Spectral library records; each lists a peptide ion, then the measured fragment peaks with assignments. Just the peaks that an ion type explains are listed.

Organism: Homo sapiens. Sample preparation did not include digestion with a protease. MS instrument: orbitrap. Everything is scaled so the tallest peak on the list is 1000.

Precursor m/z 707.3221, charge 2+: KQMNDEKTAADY
101.07: 275 (Q immonium) | 101.11: 222 (a1+) | 136.08: 389 (Y immonium) | 143.08: 83 (int. AA) | 145.10: 138 (int. TA-CO)
173.09: 400 (int. TA) | 182.08: 795 (y1+) | 187.07: 119 (int. AD) | 239.15: 632 (b2-H2O+) | 240.13: 668 (b2-NH3+)
244.13: 160 (int. TAA) | 257.16: 277 (b2+) | 258.11: 276 (int. AAD) | 258.14: 78 (int. EK) | 260.11: 85 (int. QM)
297.11: 930 (y2+) | 359.16: 82 (int. TAAD) | 368.15: 91 (y3+) | 373.17: 61 (int. DEK) | 388.20: 194 (b3+)
485.22: 74 (b4-NH3+) | 502.25: 58 (b4+) | 599.26: 66 (b5-H2O+) | 600.24: 90 (b5-NH3+) | 616.78: 98 (b11++)
617.28: 475 (b5+) | 668.32: 258 (y6+) | 729.30: 103 (b6-NH3+) | 746.30: 439 (b6+) | 779.35: 66 (y7-H2O+)
797.37: 302 (y7+) | 874.41: 330 (b7+) | 912.39: 96 (y8+) | 1026.44: 170 (y9+) | 1046.48: 342 (b9+)
1117.54: 212 (b10+) | 1157.49: 716 (y10+) | 1267.51: 127 (y11-H2O+) | 1413.63: 1000 (p+)
How sure: 0.99

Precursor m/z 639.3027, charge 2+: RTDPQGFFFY
120.08: 1000 (F immonium) | 136.08: 147 (Y immonium) | 177.10: 11 (int. GF-CO) | 182.08: 177 (y1+) | 205.10: 23 (int. GF)
267.15: 107 (int. FF-CO) | 283.14: 11 (int. PQG) | 295.14: 29 (int. FF) | 328.16: 23 (b6++) | 329.15: 150 (y2+)
373.18: 228 (b3+) | 401.70: 10 (b7++) | 598.30: 50 (b5+) | 655.32: 185 (b6+) | 774.39: 88 (a7+)
802.39: 307 (b7+) | 921.46: 269 (a8+) | 932.43: 11 (b8-NH3+) | 949.45: 385 (b8+) | 1068.53: 100 (a9+)
1096.53: 78 (b9+)
How sure: 0.99

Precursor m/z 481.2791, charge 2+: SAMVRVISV
72.08: 354 (V immonium) | 86.10: 1000 (L/I immonium) | 104.05: 361 (M immonium) | 118.09: 277 (y1+) | 131.08: 599 (a2+)
159.08: 314 (b2+) | 173.13: 988 (int. IS-CO) | 187.11: 52 (y2-H2O+) | 201.12: 312 (int. IS) | 205.12: 440 (y2+)
290.12: 49 (b3+) | 486.29: 35 (int. MVRV) | 545.29: 181 (b5+) | 555.36: 42 (y5-H2O+) | 573.37: 195 (y5+)
616.36: 79 (a6+) | 644.36: 243 (b6+) | 672.44: 369 (y6+) | 729.44: 244 (a7+) | 757.44: 253 (b7+)
803.48: 655 (y7+) | 816.48: 41 (a8+) | 826.46: 54 (b8-H2O+) | 844.47: 78 (b8+) | 874.51: 33 (y8+)
How sure: 0.99

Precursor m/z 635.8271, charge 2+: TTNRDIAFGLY
120.08: 379 (F immonium) | 136.08: 752 (Y immonium) | 143.12: 130 (int. GL-CO) | 171.11: 77 (int. GL) | 182.08: 817 (y1+)
185.09: 33 (b2-H2O+) | 191.12: 45 (int. AF-CO) | 205.10: 42 (int. FG) | 219.11: 34 (int. AF) | 276.13: 50 (int. AFG)
295.17: 100 (y2+) | 318.18: 22 (int. FGL) | 588.27: 104 (b5+) | 673.36: 39 (a6+) | 701.36: 63 (b6+)
744.40: 52 (a7+) | 772.40: 296 (b7+) | 891.47: 130 (a8+) | 919.46: 185 (b8+) | 948.48: 74 (a9+)
976.49: 1000 (b9+) | 1061.58: 159 (a10+) | 1068.55: 26 (y9+) | 1089.57: 136 (b10+)
How sure: 0.99

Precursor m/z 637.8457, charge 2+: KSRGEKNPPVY
169.13: 61 (int. PV-CO) | 195.11: 33 (int. PP) | 197.13: 102 (int. PV) | 271.14: 27 (b5-NH3++) | 294.18: 88 (int. PPV)
372.23: 31 (b3+) | 378.20: 137 (y3+) | 391.72: 54 (b7-H2O++) | 475.26: 1000 (y4+) | 489.26: 30 (b9-NH3++)
538.31: 18 (b10-H2O++) | 558.30: 38 (b5+) | 629.34: 19 (p-NH3++) | 686.40: 109 (b6+) | 782.43: 88 (b7-H2O+)
783.42: 172 (b7-NH3+) | 800.44: 739 (b7+) | 880.46: 71 (b8-NH3+) | 897.49: 164 (b8+) | 994.54: 109 (b9+)
1065.62: 60 (a10+) | 1076.59: 147 (b10-NH3+) | 1093.61: 426 (b10+)
How sure: 0.99

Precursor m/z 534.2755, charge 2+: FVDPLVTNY
74.06: 476 (T immonium) | 86.10: 493 (L/I immonium) | 87.06: 235 (N immonium) | 120.08: 934 (F immonium) | 136.08: 1000 (Y immonium)
182.08: 586 (y1+) | 183.11: 38 (int. VT-H2O) | 183.15: 239 (int. PL-CO) | 188.10: 24 (int. TN-CO) | 198.09: 51 (int. TN-H2O)
201.12: 59 (int. VT) | 211.14: 611 (int. PL) | 213.09: 70 (int. DP) | 216.10: 505 (int. TN) | 219.15: 776 (a2+)
247.14: 257 (b2+) | 279.10: 231 (y2-NH3+) | 296.12: 196 (y2+) | 310.21: 447 (int. PLV) | 326.17: 476 (int. DPL)
362.17: 286 (b3+) | 380.15: 193 (y3-NH3+) | 397.17: 113 (y3+) | 425.24: 217 (int. VDPL) | 459.23: 156 (b4+)
525.30: 37 (int. PLVTN) | 544.31: 202 (a5+) | 572.31: 471 (b5+) | 671.38: 197 (b6+) | 754.41: 23 (b7-H2O+)
772.42: 26 (b7+)
How sure: 0.99